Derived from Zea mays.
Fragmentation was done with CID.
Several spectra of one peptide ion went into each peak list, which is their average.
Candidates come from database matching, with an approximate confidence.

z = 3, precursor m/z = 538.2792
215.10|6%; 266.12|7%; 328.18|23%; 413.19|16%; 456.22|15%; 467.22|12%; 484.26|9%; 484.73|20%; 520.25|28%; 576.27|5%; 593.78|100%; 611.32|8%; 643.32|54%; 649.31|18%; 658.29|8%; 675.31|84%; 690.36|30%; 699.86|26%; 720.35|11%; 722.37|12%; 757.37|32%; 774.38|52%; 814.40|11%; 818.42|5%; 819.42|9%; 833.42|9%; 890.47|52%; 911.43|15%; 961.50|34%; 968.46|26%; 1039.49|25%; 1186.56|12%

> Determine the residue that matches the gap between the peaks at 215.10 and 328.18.
The residue mass of leucine or isoleucine (L/I) is 113.08, which matches the gap of 113.08.

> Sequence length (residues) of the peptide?
Residue count: 14.

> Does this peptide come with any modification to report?
No modifications to list.

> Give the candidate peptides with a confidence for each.
VDLVFAGHVHAYER
Est. probability: 99%
Alternatives: none found

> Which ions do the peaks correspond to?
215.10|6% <b2>; 266.12|7% <internal AGH>; 328.18|23% <b3>; 413.19|16% <internal FAGH>; 456.22|15% <y7^2>; 467.22|12% <y3>; 484.26|9% <?>; 484.73|20% <y8^2>; 520.25|28% <y9^2>; 576.27|5% <?>; 593.78|100% <y10^2>; 611.32|8% <?>; 643.32|54% <y11^2>; 649.31|18% <?>; 658.29|8% <y5-17>; 675.31|84% <y5>; 690.36|30% <?>; 699.86|26% <y12^2>; 720.35|11% <?>; 722.37|12% <?>; 757.37|32% <y13^2>; 774.38|52% <y6>; 814.40|11% <?>; 818.42|5% <?>; 819.42|9% <?>; 833.42|9% <?>; 890.47|52% <?>; 911.43|15% <y7>; 961.50|34% <?>; 968.46|26% <y8>; 1039.49|25% <y9>; 1186.56|12% <y10>

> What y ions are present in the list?
y3, y5, y6, y7, y8, y9, y10, y11, y12 and y13.

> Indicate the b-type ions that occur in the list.
b2 and b3.

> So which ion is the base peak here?
m/z 593.78 is assigned as y10^2, that is, the last 10 residues (FAGHVHAYER), charge 2+.